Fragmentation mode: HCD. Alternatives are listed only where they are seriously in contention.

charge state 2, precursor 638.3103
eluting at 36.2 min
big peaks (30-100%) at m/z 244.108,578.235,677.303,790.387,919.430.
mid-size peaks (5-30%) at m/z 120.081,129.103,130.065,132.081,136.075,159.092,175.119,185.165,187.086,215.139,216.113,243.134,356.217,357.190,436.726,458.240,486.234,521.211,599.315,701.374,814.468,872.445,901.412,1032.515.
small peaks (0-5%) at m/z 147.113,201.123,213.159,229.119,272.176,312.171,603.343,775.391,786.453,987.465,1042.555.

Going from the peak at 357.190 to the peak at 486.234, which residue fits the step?
The spacing of 129.044 matches glutamate (E), whose residue mass is 129.043.

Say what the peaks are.
175.119 is y1 +R; 521.211 is y4 +C[Carbamidomethyl]AD; 578.235 is y5 +G; 677.303 is y6 +V; 790.387 is y7 +I; 919.430 is y8 +E; 1032.515 is y9 +I; 244.108 is b2 +GW; 357.190 is b3 +I; 486.234 is b4 +E; 599.315 is b5 +I; 901.412 is y8-H2O; 216.113 is a2; 458.240 is a4; 185.165 is int(IV-CO); 213.159 is int(IV); 215.139 is int(IE-CO); 243.134 is int(IE); 356.217 is int(IEI); 159.092 is imm. W

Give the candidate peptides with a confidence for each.
GWIEIVGC[Carbamidomethyl]ADR
Probability correct: 0.99